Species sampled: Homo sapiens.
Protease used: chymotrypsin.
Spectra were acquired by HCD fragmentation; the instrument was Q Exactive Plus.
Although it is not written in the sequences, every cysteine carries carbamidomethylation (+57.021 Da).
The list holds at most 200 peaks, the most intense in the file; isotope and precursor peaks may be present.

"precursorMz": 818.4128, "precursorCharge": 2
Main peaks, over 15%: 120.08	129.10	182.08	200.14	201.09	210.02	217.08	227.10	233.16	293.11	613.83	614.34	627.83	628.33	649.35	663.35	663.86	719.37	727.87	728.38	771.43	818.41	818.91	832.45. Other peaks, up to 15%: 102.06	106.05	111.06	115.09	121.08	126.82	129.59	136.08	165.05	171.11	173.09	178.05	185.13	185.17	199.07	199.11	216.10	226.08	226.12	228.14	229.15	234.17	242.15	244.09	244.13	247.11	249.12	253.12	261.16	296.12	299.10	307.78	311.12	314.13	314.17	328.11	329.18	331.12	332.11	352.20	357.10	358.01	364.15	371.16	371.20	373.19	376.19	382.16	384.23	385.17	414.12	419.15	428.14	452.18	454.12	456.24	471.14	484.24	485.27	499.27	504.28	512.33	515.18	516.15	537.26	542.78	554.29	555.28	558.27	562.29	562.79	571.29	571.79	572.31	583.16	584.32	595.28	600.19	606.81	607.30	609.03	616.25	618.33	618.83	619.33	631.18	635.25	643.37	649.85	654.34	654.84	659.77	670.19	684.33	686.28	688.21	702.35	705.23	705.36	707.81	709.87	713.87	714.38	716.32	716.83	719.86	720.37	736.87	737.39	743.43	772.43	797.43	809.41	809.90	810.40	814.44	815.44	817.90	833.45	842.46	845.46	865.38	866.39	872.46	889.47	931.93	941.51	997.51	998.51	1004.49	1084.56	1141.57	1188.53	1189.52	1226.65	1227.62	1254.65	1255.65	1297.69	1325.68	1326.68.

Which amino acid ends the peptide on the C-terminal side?
Residue: tyrosine (Y).

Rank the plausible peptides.
NLRKMGAPESGLAEY
P(correct): 0.99

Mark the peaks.
  102.06 imm(E)
  136.08 imm(Y)
  182.08 y1
  200.14 a2
  228.14 b2
  242.15 internal GLA
  293.11 y2-H2O
  296.12 internal PES-H2O
  311.12 y2
  314.13 internal PES
  314.17 internal LAE
  329.18 internal SGLA
  364.15 y3-H2O
  371.16 internal PESG
  382.16 y3
  384.23 b3
  385.17 internal APES
  484.24 internal PESGL
  499.27 b9²⁺
  512.33 b4
  542.78 b10²⁺
  555.28 internal PESGLA
  562.29 b11-H2O²⁺
  562.79 b11-NH3²⁺
  571.29 b11²⁺
  571.79 b11²⁺+i
  618.83 b12-H2O²⁺
  619.33 b12-H2O²⁺+i
  627.83 b12²⁺
  628.33 b12²⁺+i
  643.37 b5
  654.34 b13-H2O²⁺
  654.84 b13-NH3²⁺
  663.35 b13²⁺
  663.86 b13²⁺+i
  719.37 b14-NH3²⁺
  727.87 b14²⁺
  728.38 b14²⁺+i
  771.43 b7
  772.43 b7+i
  809.41 precursor-H2O²⁺
  809.90 precursor-NH3²⁺
  810.40 precursor-NH3²⁺+i
  818.41 precursor²⁺
  818.91 precursor²⁺+i
  865.38 y8
  866.39 y8+i
  997.51 b9
  998.51 b9+i
  1084.56 b10
  1141.57 b11
  1254.65 b12
  1255.65 b12+i
  1325.68 b13
  1326.68 b13+i

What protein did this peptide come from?
Ferritin heavy chain (FTH1, P02794), residues 155 to 169.